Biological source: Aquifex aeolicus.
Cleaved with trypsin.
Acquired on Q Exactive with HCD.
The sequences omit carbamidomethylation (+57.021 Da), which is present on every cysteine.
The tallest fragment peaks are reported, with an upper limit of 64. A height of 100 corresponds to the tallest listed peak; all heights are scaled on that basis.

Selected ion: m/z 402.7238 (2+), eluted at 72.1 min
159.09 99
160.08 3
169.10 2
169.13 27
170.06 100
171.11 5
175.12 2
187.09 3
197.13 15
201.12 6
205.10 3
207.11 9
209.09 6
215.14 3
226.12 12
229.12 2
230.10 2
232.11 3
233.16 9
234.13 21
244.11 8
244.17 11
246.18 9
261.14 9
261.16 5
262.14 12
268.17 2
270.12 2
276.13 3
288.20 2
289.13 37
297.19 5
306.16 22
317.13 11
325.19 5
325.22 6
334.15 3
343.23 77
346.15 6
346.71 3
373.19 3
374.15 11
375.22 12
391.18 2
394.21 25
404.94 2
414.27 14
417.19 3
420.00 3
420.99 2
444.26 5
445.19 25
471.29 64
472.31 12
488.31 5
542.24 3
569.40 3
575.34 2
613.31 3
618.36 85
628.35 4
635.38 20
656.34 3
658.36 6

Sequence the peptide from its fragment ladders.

The precursor at m/z 402.7238, charge 2+, has a neutral mass of 803.433 Da.

y ladder as read from the C-terminus, with water plus a proton (19.018) as the base:
y2 246.18: +227.16 = possibly K + V
y3 343.23: +97.05 = P
y4 414.27: +71.04 = A
y5 471.29: +57.02 = G
y6 618.36: +147.07 = F
The last y ion falls 186.08 short of MH+, which corresponds to W

Series: b; read from: N-terminus; start: a proton (1.007):
b2 334.15: +333.14 = possibly F + W
b3 391.18: +57.03 = G

Reading, N- to C-terminus: WFGAP<227.16> (unresolved stretches are given as masses).

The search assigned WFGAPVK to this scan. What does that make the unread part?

Gap 227.16 -> VK (227.163)
Total: 803.433 Da calculated, 803.433 Da from the precursor.

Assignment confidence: 99%
Peak labels: W immonium (159.09); internal-AP (169.10); internal-PV-CO (169.13); internal-PV (197.13); internal-FG (205.10); internal-GAP (226.12); y2 (246.18); internal-APV (268.17); internal-FGA (276.13); a2 (306.16); internal-GAPV (325.19); y3-H2O (325.22); b2 (334.15); y3 (343.23); internal-FGAP (373.19); b3 (391.18); precursor-NH3 2+ (394.21); y4 (414.27); y5 (471.29); y6 (618.36)